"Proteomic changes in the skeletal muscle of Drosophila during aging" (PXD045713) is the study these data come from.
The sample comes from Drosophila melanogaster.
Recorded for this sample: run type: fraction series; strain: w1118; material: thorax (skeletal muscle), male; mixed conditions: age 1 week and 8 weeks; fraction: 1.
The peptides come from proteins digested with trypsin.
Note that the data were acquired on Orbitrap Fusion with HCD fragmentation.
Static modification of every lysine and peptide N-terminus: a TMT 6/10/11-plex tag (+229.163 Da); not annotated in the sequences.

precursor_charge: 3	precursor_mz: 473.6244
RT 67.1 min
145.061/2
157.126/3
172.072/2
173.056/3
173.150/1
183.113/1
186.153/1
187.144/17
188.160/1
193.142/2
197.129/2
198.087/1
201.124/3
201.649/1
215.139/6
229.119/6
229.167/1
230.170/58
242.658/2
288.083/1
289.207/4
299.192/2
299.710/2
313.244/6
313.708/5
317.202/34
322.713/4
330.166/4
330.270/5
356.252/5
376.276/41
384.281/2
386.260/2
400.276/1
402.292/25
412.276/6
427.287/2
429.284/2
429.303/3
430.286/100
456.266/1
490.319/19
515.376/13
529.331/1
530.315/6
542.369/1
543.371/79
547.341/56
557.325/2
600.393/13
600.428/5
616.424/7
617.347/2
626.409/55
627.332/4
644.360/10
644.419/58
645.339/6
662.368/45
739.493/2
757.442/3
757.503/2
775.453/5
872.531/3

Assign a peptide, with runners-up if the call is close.
SIITLDGNK (99%)

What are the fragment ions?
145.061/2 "internal DG-28"
157.126/3 "n/a"
172.072/2 "internal GN"
173.056/3 "internal DG"
173.150/1 "n/a"
183.113/1 "n/a"
186.153/1 "n/a"
187.144/17 "internal IT-28"
188.160/1 "n/a"
193.142/2 "n/a"
197.129/2 "internal IT-18"
198.087/1 "n/a"
201.124/3 "internal LD-28"
201.649/1 "n/a"
215.139/6 "internal IT"
229.119/6 "internal LD"
229.167/1 "n/a"
230.170/58 "cleaved tag"
242.658/2 "n/a"
288.083/1 "n/a"
289.207/4 "a1"
299.192/2 "n/a"
299.710/2 "n/a"
313.244/6 "n/a"
313.708/5 "n/a"
317.202/34 "b1"
322.713/4 "n/a"
330.166/4 "internal TLD"
330.270/5 "n/a"
356.252/5 "n/a"
376.276/41 "y1"
384.281/2 "n/a"
386.260/2 "n/a"
400.276/1 "n/a"
402.292/25 "a2"
412.276/6 "b2-18"
427.287/2 "n/a"
429.284/2 "n/a"
429.303/3 "n/a"
430.286/100 "b2"
456.266/1 "n/a"
490.319/19 "y2"
515.376/13 "a3"
529.331/1 "y3-18"
530.315/6 "y3-17"
542.369/1 "n/a"
543.371/79 "b3"
547.341/56 "y3"
557.325/2 "n/a"
600.393/13 "n/a"
600.428/5 "n/a"
616.424/7 "a4"
617.347/2 "n/a"
626.409/55 "b4-18"
627.332/4 "n/a"
644.360/10 "y4-18"
644.419/58 "b4"
645.339/6 "y4-17"
662.368/45 "y4"
739.493/2 "b5-18"
757.442/3 "y5-18"
757.503/2 "b5"
775.453/5 "y5"
872.531/3 "b6"

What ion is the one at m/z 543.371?
m/z 543.371 is identified as b3, representing the first 3 residues (SII), charge 1+.

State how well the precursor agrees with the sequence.
Expected m/z 473.6255; deviation -2.3 ppm.

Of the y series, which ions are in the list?
y1, y2, y3, y4 and y5.

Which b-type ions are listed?
b1, b2, b3, b4, b5 and b6.